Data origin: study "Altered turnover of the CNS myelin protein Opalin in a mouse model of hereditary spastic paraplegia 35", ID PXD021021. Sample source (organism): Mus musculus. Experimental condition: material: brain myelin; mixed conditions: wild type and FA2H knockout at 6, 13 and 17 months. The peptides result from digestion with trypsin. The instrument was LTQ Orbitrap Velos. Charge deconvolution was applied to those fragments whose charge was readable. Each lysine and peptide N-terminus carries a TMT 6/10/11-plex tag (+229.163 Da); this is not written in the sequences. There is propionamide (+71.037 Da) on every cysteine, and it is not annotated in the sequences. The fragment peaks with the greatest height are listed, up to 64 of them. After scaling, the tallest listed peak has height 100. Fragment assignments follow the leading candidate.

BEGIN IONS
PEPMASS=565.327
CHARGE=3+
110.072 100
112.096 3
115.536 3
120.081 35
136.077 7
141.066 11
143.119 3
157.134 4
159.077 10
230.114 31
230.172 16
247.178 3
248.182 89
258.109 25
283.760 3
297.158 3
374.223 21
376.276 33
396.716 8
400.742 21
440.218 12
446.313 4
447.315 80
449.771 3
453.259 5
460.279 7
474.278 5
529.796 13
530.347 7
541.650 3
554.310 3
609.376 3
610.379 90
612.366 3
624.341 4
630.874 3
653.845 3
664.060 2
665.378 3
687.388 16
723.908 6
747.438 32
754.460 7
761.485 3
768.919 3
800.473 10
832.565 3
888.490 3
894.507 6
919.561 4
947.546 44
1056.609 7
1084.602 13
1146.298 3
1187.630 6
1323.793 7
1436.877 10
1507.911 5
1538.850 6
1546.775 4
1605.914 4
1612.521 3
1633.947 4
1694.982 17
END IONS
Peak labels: 110.07 (Imm-H); 120.08 (Imm-F); 136.08 (Imm-Y); 230.17 (intact tag); 374.22 (y4²⁺); 376.28 (y1); 447.32 (y2); 474.28 (y6²⁺); 610.38 (y3); 624.34 (b9²⁺); 947.55 (b7); 1056.61 (a8); 1084.60 (b8)
Leading candidate: GDVVFSLHYAK
P(correct): 0.45
Other candidates: GDVVFSLYHAK, 0.30
The peaks leave doubt about the order of one residue pair.